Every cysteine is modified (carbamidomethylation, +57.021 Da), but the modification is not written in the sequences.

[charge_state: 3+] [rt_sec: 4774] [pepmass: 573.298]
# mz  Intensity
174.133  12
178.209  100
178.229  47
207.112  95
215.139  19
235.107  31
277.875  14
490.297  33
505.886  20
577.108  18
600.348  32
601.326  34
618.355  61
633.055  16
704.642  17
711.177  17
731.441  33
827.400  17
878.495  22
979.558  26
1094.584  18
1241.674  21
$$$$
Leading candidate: SFIEFDTFIQK[+114.0429]TK
Estimated probability: 98%
Modifications: a diglycine remnant of ubiquitin on K11
Elemental formula: C80H120N18O24
Matched intensity: 52%
Cleavages seen: 6 of 12
Protein match: Vesicle-trafficking protein SEC22b (SEC22B, O75396)
Position in protein: 111-123
Organism: Homo sapiens
Neutral mass: 1716.872 Da
Residues the ladder does not order: S1-F2, I3-F5, T7-F8, K11-K13
Labelled peaks: y3 490.30; y4 618.36; y5 731.44; y7 979.56; y8 1094.58; b2 235.11; y4-H2O 600.35; y4-NH3 601.33; a2 207.11

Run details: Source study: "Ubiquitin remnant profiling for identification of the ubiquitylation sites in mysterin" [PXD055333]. The sample under study is from Homo sapiens. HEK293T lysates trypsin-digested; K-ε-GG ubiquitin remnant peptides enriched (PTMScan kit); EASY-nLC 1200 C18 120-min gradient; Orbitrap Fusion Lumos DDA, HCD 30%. Experimental condition: strain: HEK293T; material: cells; genotype: mysterin RING finger and ATPase mutant (H4014N/K2426A/K2775A) overexpression; extract: K-ε-GG ubiquitin remnant peptide enrichment. The digesting enzyme was trypsin. Data were collected with HCD fragmentation on Orbitrap Fusion Lumos.